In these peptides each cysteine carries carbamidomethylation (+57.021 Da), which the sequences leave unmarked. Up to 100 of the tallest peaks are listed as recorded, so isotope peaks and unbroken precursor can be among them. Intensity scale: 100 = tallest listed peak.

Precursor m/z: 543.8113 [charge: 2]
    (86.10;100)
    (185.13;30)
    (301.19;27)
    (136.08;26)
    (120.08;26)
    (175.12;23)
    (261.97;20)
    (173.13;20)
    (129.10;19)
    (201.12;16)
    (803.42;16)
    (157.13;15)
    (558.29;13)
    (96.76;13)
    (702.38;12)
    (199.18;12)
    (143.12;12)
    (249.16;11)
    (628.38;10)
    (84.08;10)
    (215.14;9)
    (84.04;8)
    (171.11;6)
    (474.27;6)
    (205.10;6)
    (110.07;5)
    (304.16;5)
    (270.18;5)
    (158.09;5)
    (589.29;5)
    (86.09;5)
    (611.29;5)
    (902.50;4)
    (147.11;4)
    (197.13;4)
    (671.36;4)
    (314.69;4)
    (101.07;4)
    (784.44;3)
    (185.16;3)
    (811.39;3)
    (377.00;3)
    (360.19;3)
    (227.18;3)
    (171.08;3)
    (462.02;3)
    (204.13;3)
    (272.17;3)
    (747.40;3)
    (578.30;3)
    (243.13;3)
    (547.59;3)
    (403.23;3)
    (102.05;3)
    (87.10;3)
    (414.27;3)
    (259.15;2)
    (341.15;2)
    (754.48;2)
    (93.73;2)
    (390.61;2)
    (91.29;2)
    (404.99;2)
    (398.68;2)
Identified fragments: y1 at 175.12, y3 at 403.23, y4 at 474.27, y5 at 589.29, y6 at 702.38, y7 at 803.42, y8 at 902.50, b2 at 185.13, y1-NH3 at 158.09, a2 at 157.13, imm(L/I) at 86.10, imm(L/I) 13C at 87.10
Peptide: LAVTIDAIDR 99%
Modifications: none
Chemical formula: C47H83N13O16
Bond coverage: 7 of 9
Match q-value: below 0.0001
Protein match: Radial spoke head protein 9 homolog (TRIADDRAFT_26904, B3S0N2)
Neutral mass: 1085.608 Da
Residues whose order the peaks leave open: L1-A2, I8-D9

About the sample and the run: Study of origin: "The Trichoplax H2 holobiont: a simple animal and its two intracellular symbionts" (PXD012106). Source species: Trichoplax sp. H2. Experimental condition: material: whole animals. Digestion enzyme: trypsin. Spectra were recorded on Q Exactive using HCD fragmentation.